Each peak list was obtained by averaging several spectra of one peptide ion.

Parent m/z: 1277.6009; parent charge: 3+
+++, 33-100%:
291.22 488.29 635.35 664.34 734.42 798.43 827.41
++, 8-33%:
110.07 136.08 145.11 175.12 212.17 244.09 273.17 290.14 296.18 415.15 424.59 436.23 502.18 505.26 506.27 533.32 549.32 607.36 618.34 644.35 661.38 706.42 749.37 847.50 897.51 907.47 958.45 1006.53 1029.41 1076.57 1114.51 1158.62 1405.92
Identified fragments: 291.22 -> y1 +K(+144.10), 533.32 -> y3 +NQ, 661.38 -> y4 +Q, 798.43 -> y5 +H, 897.51 -> y6 +V, 1158.62 -> y8 +NF, 273.17 -> b1 +(+144.10)-Q, 436.23 -> b2 +Y, 549.32 -> b3 +I, 664.34 -> b4 +D, 827.41 -> b5 +Y, 958.45 -> b6 +M, 644.35 -> y4-NH3, 244.09 -> internal EN, 415.15 -> internal PDSD, 110.07 -> immonium H, 136.08 -> immonium Y, 145.11 -> whole tag
Call: (+144.10)-QYIDYMC(+57.02)SPDSDILQVDENEINFVHQNQK(+144.10)
Certainty: 0.90
PTMs: an iTRAQ 4-plex tag on the N-terminus, carbamidomethylation on C7 and an iTRAQ 4-plex tag on K29; Formula: C160[13C]6H252N42[15N]2O56S2; Stretches of unproven order: C7-I21, N22-F23, N27-Q28

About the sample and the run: Material from Plasmodium falciparum was analysed. The peptide ions were fragmented by HCD.